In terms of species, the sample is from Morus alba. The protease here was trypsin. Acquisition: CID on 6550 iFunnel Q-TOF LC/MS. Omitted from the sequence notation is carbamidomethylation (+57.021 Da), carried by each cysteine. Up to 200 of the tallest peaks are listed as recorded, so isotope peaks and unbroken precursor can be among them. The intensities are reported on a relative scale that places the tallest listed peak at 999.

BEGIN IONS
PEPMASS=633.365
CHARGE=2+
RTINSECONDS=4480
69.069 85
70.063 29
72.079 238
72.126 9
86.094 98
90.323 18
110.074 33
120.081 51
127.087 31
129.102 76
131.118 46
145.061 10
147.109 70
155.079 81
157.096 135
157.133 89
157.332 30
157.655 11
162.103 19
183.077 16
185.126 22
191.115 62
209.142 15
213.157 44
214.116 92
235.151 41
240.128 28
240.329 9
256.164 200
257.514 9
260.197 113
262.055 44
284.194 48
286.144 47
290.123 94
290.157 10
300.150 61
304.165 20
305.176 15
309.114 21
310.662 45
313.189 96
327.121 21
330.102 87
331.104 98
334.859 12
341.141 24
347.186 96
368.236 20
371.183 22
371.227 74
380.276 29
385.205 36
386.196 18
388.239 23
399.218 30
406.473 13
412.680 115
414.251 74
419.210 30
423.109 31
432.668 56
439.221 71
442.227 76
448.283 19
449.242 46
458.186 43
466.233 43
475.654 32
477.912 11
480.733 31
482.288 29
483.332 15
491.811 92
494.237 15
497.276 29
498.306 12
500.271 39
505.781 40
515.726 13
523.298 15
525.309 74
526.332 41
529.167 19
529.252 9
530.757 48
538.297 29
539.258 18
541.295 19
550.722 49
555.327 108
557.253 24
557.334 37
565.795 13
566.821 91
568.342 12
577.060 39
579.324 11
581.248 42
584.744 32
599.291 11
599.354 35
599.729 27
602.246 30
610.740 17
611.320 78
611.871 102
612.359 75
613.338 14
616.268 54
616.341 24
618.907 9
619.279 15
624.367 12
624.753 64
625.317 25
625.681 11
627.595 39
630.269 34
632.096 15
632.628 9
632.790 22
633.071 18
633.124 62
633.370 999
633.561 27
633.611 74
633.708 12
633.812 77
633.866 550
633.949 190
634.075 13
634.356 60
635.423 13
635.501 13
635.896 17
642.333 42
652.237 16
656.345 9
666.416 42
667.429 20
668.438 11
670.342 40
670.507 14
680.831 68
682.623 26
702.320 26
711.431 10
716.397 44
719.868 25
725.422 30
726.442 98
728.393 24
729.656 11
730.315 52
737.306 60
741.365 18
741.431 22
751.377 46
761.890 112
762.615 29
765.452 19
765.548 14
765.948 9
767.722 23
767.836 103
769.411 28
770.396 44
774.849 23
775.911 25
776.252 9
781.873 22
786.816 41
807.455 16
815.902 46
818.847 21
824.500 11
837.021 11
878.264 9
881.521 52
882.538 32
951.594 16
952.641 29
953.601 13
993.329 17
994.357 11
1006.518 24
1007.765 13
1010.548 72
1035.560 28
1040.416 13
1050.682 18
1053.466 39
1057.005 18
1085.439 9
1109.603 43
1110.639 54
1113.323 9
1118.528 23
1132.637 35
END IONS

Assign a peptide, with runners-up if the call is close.
[Carbamyl]-IVEGVLSHQLK
Chance of being right: 0.85
Other possibilities: none

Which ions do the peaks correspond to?
72.079 = imm V; 86.094 = imm L/I; 110.074 = imm H; 129.102 = a1+; 157.096 = b1+; 256.164 = b2+; 260.197 = y2+; 371.227 = y3-NH3+; 385.205 = b3+; 399.218 = int EGVL; 442.227 = b4+; 497.276 = y9-NH3++; 505.781 = y9++; 525.309 = y4+; 541.295 = b5+; 555.327 = y10++; 725.422 = y6+; 807.455 = y7-NH3+; 824.500 = y7+; 881.521 = y8+; 1006.518 = b9+; 1010.548 = y9+; 1109.603 = y10+

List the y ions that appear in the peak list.
y2, y4, y6, y7, y8, y9 and y10.